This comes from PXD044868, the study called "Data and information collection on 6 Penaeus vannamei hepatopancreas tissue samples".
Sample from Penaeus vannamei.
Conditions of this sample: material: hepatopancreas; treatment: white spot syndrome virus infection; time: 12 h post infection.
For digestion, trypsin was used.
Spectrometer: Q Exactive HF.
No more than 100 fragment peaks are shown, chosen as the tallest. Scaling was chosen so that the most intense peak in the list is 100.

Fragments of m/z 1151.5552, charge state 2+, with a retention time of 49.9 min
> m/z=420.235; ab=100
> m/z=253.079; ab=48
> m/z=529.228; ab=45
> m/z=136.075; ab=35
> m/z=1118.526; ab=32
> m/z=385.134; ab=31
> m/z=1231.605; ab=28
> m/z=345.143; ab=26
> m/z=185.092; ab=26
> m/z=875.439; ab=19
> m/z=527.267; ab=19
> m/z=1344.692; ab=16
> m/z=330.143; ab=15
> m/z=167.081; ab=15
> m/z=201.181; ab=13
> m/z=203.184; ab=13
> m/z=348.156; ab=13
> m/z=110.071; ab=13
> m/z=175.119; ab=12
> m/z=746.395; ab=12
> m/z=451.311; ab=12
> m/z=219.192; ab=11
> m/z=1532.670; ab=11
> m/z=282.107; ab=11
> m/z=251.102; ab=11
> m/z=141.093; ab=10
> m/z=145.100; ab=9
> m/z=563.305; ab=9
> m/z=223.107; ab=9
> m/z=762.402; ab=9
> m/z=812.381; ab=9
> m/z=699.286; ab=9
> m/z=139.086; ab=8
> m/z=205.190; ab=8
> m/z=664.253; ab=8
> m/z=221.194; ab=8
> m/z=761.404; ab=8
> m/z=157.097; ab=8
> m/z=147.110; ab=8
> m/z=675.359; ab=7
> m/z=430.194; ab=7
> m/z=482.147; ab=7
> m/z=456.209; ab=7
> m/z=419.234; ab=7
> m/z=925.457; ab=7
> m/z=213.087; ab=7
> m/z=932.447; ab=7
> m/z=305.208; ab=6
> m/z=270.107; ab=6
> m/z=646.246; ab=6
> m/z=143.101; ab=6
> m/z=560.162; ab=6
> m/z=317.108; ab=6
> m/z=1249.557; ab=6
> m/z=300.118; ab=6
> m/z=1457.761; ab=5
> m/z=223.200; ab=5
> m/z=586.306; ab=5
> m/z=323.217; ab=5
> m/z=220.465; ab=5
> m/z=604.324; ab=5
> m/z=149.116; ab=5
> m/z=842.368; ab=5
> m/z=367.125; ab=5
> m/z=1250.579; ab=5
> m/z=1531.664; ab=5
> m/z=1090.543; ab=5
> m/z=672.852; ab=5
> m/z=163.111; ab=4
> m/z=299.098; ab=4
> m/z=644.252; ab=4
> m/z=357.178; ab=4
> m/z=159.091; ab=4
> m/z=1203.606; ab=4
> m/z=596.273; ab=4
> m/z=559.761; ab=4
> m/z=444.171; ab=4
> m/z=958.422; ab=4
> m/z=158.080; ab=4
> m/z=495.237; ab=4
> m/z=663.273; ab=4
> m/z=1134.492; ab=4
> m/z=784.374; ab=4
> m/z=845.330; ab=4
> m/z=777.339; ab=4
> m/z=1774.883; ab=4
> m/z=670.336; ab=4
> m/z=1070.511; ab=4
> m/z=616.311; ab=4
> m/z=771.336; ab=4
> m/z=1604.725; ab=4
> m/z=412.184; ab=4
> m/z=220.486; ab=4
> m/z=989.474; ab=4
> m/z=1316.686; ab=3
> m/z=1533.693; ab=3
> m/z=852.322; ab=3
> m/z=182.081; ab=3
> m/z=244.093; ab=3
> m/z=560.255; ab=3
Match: (+304.21)-DPSAAEGGELILGGSDPSYY
Match confidence: high
Not ruled out: none close
Modified residues: an iTRAQ 8-plex tag on the N-terminus
Calculated monoisotopic mass: 2301.0955 Da
Precursor mass error: +0.1 ppm
Intensity explained: 43%
Backbone bonds with an ion: 15 of 19
Specificity: one end was not made by the enzyme
Assignments:
136.08 imm(Y)
182.08 y1
244.09 internal-EGG
282.11 internal-SDP-H2O
300.12 internal-SDP
317.11 internal-GGSD
330.14 internal-PSY-H2O
345.14 y2
348.16 internal-PSY
357.18 internal-GGEL
420.24 b1
456.21 internal-PSAAE
529.23 y4
586.31 b3-H2O
604.32 b3
644.25 y5
675.36 b4
746.40 b5
845.33 y8
875.44 b6
932.45 b7
958.42 y9
989.47 b8
1118.53 b9
1203.61 a10
1231.61 b10
1344.69 b11
1457.76 b12